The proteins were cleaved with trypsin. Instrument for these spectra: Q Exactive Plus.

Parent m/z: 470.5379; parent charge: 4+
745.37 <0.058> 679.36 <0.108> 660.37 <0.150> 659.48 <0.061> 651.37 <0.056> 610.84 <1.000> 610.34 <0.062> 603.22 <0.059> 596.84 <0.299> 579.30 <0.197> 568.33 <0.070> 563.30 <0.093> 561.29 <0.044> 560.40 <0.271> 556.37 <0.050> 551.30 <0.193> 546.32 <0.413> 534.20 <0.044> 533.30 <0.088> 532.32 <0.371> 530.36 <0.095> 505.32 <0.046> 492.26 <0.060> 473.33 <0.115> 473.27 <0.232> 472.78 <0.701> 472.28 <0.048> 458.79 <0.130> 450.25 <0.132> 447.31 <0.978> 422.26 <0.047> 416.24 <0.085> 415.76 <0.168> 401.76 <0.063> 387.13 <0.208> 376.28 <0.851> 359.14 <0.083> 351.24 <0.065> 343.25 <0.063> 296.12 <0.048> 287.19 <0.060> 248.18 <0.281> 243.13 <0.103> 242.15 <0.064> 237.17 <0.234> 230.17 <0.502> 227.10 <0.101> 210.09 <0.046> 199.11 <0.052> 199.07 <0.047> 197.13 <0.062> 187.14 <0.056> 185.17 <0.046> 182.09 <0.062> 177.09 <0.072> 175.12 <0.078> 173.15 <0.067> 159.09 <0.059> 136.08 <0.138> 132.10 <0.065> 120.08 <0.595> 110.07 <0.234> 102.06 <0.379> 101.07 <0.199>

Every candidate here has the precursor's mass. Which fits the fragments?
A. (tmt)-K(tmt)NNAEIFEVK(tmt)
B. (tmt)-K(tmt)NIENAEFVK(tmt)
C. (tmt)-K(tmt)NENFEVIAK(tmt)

Final answer: C, (tmt)-K(tmt)NENFEVIAK(tmt). Matched b and y ions stand at 2 for A, 3 for B and 9 for C.

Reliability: firm
Fragment annotation:
- b6 2+, 610.84
- y2, 447.31
- y1, 376.28
- b4 2+, 472.78
- F immonium, 120.08
- intact tag, 230.17
- b5 2+, 546.32
- E immonium, 102.06
- y3, 560.40
- b3 2+, 415.76
- b7 2+, 660.37
- b2 2+, 351.24
- b7-H2O 2+, 651.37